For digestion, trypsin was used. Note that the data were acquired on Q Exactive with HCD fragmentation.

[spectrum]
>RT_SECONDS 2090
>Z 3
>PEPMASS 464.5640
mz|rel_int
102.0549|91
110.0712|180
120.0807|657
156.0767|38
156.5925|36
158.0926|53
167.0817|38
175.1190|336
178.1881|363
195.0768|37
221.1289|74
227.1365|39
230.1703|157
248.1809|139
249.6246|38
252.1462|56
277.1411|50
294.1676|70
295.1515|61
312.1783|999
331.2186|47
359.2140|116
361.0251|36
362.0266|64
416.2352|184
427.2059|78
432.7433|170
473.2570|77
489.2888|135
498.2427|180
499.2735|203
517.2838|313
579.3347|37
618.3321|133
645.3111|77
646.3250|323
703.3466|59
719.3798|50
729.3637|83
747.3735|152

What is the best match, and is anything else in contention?
- [TMT6plex]-EGTETFADHR 99%

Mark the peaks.
ion	m/z
y1	175.1190
y2	312.1783
y2 2+	156.5925
y3	427.2059
y4	498.2427
y4 2+	249.6246
y5	645.3111
b1	359.2140
b2	416.2352
b3	517.2838
b4	646.3250
b5	747.3735
y1-NH3	158.0926
y2-H2O	294.1676
y2-NH3	295.1515
b3-H2O	499.2735
b5-H2O	729.3637
a1	331.2186
a3	489.2888
a4	618.3321
a5	719.3798
imm. E	102.0549
imm. H	110.0712
imm. F	120.0807
cleaved tag	230.1703